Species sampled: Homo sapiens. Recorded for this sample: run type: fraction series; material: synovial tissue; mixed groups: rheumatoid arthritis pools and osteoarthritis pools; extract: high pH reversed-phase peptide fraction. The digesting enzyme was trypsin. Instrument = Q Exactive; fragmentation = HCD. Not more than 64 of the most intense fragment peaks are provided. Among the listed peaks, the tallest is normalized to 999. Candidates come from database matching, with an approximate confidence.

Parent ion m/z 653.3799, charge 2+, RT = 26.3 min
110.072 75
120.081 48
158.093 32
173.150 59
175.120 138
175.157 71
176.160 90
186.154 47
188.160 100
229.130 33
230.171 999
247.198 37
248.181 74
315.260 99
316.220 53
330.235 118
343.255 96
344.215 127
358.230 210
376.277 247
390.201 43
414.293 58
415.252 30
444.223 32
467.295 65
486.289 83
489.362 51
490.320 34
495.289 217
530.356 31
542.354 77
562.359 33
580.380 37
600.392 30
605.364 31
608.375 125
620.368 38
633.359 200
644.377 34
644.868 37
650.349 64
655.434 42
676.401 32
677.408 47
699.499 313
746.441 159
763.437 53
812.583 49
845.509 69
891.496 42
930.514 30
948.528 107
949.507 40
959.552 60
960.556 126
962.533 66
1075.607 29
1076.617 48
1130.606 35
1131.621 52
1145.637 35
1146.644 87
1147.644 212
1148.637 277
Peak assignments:
immonium F	120.081
y1-NH3	158.093
y1	175.120
y2-NH3	229.130
whole tag	230.171
a1	330.235
b1	358.230
b2	415.252
y4-NH3	444.223
b3	486.289
a4	605.364
b4	633.359
p-H2O++	644.377
p-NH3++	644.868
b5	746.441
b6	845.509
y9-H2O	930.514
y9	948.528
b7	959.552
Proposed peptides:
- [+229.1629]-QGAFLVNTAR: 99%
Theoretical neutral mass: 1304.7404 Da; Share of listed intensity explained: 40%; Bonds covered: 8 of 9; Protein: C-terminal-binding protein 1 (CTBP1, Q13363); Protein's organism: Homo sapiens; Residues the ladder does not order: T8-A9